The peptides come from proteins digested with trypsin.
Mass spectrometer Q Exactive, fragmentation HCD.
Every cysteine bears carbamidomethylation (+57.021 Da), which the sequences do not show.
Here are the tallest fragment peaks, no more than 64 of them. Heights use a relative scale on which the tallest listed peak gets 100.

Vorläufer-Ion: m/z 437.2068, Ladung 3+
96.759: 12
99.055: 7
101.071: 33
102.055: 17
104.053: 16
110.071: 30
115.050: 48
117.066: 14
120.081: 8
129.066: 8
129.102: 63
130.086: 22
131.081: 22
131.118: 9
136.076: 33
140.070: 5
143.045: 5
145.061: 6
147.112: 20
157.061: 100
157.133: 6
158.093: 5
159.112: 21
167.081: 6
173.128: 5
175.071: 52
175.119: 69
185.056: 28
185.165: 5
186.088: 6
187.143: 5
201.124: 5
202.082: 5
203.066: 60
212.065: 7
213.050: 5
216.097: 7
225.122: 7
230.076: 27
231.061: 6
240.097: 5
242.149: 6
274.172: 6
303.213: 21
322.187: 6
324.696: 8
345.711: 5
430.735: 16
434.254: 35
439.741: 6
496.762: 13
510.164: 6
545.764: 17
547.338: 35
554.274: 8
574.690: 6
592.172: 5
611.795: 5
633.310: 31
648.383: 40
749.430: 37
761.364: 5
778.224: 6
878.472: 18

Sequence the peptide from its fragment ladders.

A precursor at m/z 437.2068 with charge 3+ means a neutral mass of 1308.599 Da.

From the C-terminus, the y series, with water plus one proton (19.018) as its origin:
y1 175.119: +156.101 = R
y2 303.213: +128.094 = K
y3 434.254: +131.041 = M
y4 547.338: +113.084 = L/I
y5 648.383: +101.045 = T
y6 749.430: +101.047 = T
y7 878.472: +129.042 = E
Interval from the last y ion to the full peptide (MH+): 431.13 = a gap of unknown composition

That gives (431.13 Da)ETTLMKR; these steps do not settle the rest. Each L may be isoleucine.

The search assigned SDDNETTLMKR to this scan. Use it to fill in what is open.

SDDN accounts for the 431.13 gap (calc. 431.129).
Whole peptide: calculated 1308.598 Da, measured 1308.599.

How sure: 99%
Fragment annotation:
102.06,Imm-E
104.05,Imm-M
158.09,y1-NH3
175.07,a2
175.12,y1
185.06,b2-H2O
202.08,int. DN-CO
203.07,b2
230.08,int. DN
231.06,int. DD
274.17,y4++
303.21,y2
324.70,y5++
430.74,y7-H2O++
434.25,y3
439.74,y7++
496.76,y8++
545.76,y9-NH3++
547.34,y4
554.27,y9++
611.80,y10++
648.38,y5
749.43,y6
878.47,y7